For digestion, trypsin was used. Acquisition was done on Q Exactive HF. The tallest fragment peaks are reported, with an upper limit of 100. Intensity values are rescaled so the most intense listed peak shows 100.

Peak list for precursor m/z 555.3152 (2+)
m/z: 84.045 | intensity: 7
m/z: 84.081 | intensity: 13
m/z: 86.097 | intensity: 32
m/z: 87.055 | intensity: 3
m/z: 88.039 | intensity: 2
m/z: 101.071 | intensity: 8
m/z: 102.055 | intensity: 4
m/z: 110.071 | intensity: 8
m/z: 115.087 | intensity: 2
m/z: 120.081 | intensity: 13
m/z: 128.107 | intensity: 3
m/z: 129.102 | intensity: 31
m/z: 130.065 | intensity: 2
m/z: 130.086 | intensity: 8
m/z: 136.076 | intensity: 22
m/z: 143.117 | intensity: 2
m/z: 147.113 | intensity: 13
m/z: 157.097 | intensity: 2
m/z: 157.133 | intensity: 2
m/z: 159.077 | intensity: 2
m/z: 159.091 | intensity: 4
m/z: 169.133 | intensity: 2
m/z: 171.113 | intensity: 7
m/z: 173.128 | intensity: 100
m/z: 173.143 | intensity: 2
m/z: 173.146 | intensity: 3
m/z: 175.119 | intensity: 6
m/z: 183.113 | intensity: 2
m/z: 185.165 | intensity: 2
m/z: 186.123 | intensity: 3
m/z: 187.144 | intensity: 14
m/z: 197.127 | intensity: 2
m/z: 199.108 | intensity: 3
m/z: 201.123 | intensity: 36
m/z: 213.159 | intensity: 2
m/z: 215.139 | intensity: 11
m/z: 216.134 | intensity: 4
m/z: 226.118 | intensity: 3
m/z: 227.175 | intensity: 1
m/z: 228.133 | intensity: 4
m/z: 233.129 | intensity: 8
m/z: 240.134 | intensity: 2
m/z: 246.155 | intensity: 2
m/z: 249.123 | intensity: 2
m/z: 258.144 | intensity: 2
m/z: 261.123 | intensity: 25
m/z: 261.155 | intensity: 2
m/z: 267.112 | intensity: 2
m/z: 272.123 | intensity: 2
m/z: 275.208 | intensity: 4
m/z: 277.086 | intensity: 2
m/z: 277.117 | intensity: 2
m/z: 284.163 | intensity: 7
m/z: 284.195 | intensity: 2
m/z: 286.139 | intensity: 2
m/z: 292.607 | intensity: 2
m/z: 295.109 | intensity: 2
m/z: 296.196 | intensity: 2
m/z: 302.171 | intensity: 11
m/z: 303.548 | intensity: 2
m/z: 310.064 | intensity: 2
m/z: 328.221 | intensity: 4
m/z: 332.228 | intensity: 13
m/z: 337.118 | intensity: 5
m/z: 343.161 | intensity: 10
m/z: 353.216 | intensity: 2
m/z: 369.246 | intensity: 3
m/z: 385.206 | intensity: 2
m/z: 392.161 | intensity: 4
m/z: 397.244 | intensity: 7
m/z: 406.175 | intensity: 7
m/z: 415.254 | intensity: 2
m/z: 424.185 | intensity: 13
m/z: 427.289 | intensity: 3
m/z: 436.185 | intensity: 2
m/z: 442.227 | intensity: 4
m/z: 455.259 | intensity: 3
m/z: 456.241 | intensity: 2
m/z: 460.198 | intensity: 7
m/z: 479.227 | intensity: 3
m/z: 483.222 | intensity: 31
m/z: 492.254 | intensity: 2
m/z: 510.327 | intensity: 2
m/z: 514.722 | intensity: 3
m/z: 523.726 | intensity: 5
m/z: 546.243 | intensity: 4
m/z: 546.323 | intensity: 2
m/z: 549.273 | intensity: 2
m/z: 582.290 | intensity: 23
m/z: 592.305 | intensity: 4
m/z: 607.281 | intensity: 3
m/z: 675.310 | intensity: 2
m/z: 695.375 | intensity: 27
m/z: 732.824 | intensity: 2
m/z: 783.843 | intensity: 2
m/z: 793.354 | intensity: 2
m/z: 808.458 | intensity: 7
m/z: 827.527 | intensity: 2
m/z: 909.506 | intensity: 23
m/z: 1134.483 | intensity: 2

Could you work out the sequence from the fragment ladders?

Taking the precursor at m/z 555.3152 with its charge of 2+, we get a neutral mass of 1108.616 Da.

For the y series, read from the C-terminus and start from water plus a proton (19.018):
y1 147.113: +128.095 = K
y2 275.208: +128.095 = K
y3 332.228: +57.020 = G
y4 483.222: +150.994 = C(+47.98)
y5 582.290: +99.068 = V
y6 695.375: +113.085 = L/I
y7 808.458: +113.083 = L/I
y8 909.506: +101.048 = T
Mass difference, last y ion to MH+: 200.12 = possibly L/I + S, or T + V (order not shown)

b series (read from the N-terminus; start 1.007, a proton):
b2 201.123: +200.116 = possibly L/I + S, or T + V (order not shown)
b3 302.171: +101.048 = T
b4 415.254: +113.083 = L/I

Combined: [200.116]TLLVC(+47.98)GKK. These steps give only the mass of each gap. Any L could be I.

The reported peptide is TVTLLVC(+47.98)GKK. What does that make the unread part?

Gap 200.116 -> TV (200.116)
The whole peptide comes to 1108.616 Da, against 1108.616 measured.

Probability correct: 0.90
Interpreted peaks: 173.128: a_2; 201.123: b_2; 86.097: immonium L/I; 129.102: y_1-H2O; 483.222: y_4; 695.375: y_6; 582.290: y_5; 909.506: y_8; 187.144: int. TL-CO; 332.228: y_3; 147.113: y_1; 84.081: immonium K-NH3; 215.139: int. TL; 302.171: b_3; 130.086: y_1-NH3; 808.458: y_7; 397.244: b_4-H2O; 284.163: b_3-H2O; 337.118: int. C(+47.98)GK; 328.221: int. TLL; 275.208: y_2; 186.123: int. GK; 455.259: y_8 2+; 427.289: int. VTLL; 436.185: int. VC(+47.98)GK; 185.165: int. LV-CO; 510.327: b_5-H2O; 415.254: b_4; 197.127: int. TL-H2O; 213.159: int. LV; 183.113: b_2-H2O; 227.175: int. LL